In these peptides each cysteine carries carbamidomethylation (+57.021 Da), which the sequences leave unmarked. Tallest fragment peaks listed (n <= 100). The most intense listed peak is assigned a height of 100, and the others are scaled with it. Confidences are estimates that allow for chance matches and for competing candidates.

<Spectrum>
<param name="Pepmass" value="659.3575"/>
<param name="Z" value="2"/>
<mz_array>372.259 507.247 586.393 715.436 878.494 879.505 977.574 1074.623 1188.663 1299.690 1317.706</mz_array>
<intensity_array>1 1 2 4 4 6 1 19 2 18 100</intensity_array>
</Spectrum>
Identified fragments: {"y3 +KPK": 372.259, "y4 +K[hydroxyisobutyryl]": 586.393, "y5 +E": 715.436, "y6 +Y": 878.494, "y7 +V": 977.574, "y8 +P": 1074.623, "y9 +N": 1188.663, "prec": 1317.706, "internal YEK[hydroxyisobutyryl]": 507.247}
Top hit: ENPVYEK[hydroxyisobutyryl]KPK, 85%
Molecular formula: C60H96N14O19; Monoisotopic mass: 1316.6976 Da; Explained intensity: 85%; Bonds covered: 7 of 9; Protein: Large ribosomal subunit protein uL18 (Rpl5, P47962); Measured neutral mass: 1316.700 Da

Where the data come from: Sample: Mus musculus. Protease: trypsin. The instrument was timsTOF Pro. The software merged each recognised isotope cluster into one peak at charge 1.